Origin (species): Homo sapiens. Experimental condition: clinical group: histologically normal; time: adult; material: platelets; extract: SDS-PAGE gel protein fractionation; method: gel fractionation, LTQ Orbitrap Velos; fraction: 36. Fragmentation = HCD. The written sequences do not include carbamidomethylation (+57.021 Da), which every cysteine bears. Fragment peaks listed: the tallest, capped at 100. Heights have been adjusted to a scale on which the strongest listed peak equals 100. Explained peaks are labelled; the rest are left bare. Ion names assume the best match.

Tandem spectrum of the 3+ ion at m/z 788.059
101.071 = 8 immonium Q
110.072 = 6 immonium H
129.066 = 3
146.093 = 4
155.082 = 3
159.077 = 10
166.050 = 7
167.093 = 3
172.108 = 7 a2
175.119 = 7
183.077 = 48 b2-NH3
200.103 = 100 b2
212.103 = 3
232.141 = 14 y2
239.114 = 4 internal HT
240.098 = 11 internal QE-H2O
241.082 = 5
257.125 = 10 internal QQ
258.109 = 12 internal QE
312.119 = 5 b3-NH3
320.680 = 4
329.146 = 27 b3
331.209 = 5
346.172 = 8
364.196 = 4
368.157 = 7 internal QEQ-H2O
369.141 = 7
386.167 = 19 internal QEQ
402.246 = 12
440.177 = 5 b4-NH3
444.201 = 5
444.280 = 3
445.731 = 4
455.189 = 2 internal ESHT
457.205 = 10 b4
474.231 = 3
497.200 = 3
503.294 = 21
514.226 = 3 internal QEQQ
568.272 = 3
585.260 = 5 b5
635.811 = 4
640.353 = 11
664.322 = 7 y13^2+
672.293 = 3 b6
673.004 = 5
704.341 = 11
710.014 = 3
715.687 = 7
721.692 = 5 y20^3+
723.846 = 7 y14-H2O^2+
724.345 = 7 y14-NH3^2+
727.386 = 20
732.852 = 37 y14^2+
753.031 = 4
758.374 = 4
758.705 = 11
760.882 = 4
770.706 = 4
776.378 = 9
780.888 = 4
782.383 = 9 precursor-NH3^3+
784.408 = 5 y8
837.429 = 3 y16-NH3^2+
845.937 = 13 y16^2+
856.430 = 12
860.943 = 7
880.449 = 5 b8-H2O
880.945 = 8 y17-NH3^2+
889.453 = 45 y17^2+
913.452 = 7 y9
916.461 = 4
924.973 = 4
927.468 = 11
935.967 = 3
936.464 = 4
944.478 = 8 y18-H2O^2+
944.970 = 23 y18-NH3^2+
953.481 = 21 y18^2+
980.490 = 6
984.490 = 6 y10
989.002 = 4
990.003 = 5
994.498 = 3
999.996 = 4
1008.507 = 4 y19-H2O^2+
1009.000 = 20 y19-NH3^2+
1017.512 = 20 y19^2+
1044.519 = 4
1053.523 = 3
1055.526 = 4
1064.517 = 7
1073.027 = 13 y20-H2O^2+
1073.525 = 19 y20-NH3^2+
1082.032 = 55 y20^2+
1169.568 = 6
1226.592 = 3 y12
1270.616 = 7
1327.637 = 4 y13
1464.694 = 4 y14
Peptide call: AQEQQSLIHTNQAESHTAVGRG - 0.99
PTMs: none; Elemental formula: C96H156N34O36; Calculated monoisotopic mass: 2361.1421 Da; Intensity explained: 67%; Backbone bonds with an ion: 12 of 21; Protein: Multimerin-1 (MMRN1, Q13201); Species: Homo sapiens; Observed mass: 2361.155 Da; Stretches of unproven order: A1-Q2, N11-Q12, S15-G20, R21-G22